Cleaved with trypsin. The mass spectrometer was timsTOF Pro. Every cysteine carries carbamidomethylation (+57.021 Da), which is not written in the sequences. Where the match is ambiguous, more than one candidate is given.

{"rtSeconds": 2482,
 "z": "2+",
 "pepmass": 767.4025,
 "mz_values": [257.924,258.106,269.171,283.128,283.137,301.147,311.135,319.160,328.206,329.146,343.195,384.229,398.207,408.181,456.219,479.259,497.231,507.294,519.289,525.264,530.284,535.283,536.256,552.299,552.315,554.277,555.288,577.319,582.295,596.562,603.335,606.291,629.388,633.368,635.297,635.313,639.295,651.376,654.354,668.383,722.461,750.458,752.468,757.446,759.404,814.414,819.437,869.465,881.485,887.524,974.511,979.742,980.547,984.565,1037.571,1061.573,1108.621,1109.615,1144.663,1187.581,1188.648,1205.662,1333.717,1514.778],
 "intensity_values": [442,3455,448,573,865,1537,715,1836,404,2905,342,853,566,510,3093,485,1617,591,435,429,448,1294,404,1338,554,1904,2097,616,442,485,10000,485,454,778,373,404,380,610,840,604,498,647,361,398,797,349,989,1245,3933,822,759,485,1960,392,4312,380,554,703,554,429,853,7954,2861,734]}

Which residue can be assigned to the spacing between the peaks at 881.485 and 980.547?
For a gap of 99.062, the match is valine (V), with residue mass 99.068.

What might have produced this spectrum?
EAGAPAGVLNVVHGDK, probability 0.99

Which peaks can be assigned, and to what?
mz,ion
319.160,y3
456.219,y4
555.288,y5
654.354,y6
881.485,y8
980.547,y9
1037.571,y10
519.289,y10^2
1108.621,y11
1205.662,y12
603.335,y12^2
1333.717,y14
258.106,b3
329.146,b4
497.231,b6
301.147,y3-H2O
1188.648,y12-NH3
311.135,b4-H2O
408.181,b5-H2O
635.313,b8-H2O
1061.573,b12-NH3
552.315,int(PAGVLN)
1109.615,y11 isotope

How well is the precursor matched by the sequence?
The theoretical value, m/z 767.4046, yields a relative error of -2.8 ppm.